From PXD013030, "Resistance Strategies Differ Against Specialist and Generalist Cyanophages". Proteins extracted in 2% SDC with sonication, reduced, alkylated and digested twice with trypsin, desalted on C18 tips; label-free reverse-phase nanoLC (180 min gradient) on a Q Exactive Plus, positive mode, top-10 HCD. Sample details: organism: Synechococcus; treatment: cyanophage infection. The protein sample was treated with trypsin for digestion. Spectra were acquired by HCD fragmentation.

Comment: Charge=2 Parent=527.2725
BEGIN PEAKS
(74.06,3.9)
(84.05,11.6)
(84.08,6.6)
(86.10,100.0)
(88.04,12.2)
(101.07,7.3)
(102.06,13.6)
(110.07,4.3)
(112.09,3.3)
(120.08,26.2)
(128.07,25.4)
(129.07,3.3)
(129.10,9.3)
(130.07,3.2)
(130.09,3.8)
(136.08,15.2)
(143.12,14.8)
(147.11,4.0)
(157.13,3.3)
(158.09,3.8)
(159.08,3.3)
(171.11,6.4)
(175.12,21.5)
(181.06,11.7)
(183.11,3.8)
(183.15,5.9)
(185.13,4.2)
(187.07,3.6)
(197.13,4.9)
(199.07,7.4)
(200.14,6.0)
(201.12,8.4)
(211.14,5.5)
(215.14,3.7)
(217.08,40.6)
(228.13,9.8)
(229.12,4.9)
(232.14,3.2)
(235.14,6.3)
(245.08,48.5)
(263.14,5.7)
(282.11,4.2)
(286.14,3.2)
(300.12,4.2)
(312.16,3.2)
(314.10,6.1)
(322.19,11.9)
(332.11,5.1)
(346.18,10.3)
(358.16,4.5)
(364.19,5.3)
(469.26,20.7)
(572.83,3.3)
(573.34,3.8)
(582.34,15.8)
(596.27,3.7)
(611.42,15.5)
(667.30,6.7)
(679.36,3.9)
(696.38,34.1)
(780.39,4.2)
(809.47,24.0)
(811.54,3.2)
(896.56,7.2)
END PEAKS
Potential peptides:
1. DELNLFFR (prob. 0.99)
Modified residues: none
Chemical formula: C49H72N12O14
Monoisotopic mass: 1052.5291 Da
Precursor error: +1.3 ppm
Backbone bonds with an ion: 6 of 7
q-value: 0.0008
Neutral mass: 1052.530 Da
Residues the ladder does not order: D1-E2
Peak assignments:
* 86.10 = Imm-L/I
* 245.08 = b2
* 217.08 = a2
* 696.38 = y5
* 120.08 = Imm-F
* 809.47 = y6
* 175.12 = y1
* 469.26 = y3
* 582.34 = y4
* 102.06 = Imm-E
* 88.04 = a1
* 322.19 = y2
* 84.05 = Imm-E-H2O
* 228.13 = int LN
* 200.14 = int LN-CO
* 358.16 = b3
* 679.36 = y5-NH3
* 158.09 = y1-NH3
* 112.09 = Imm-R-NH3